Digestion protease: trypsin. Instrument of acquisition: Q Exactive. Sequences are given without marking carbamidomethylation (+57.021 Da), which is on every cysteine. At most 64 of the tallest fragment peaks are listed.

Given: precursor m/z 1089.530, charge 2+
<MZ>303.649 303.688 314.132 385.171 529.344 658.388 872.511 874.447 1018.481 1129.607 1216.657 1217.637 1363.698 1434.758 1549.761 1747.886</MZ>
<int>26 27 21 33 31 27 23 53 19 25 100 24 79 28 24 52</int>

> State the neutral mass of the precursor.
Neutral mass = 2 × (m/z − 1.00728) = 2177.045 Da.

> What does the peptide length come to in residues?
The peptide is 19 residues long.

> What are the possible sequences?
#1 ESVDPTDAFSEQTLELLQR 0.99

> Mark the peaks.
  1216.657 y10
  1363.698 y11
  874.447 y15++
  1747.886 y15
  385.171 int. PTDA
  529.344 y4
  1434.758 y12
  658.388 y5
  1129.607 y9
  1549.761 y13
  872.511 y7
  314.132 int. DPT

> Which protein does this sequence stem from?
IstB-like ATP binding family protein (DM43_4859, A0AA88Z8A5, Burkholderia cepacia), residues 77 to 95; number of other genes with the same peptide: 8.

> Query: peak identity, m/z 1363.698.
The signal at m/z 1363.698 corresponds to y11, namely the last 11 residues (FSEQTLELLQR), charge 1+.

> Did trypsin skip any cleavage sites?
There are none.

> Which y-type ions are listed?
y4, y5, y7, y9, y10, y11, y12, y13 and y15.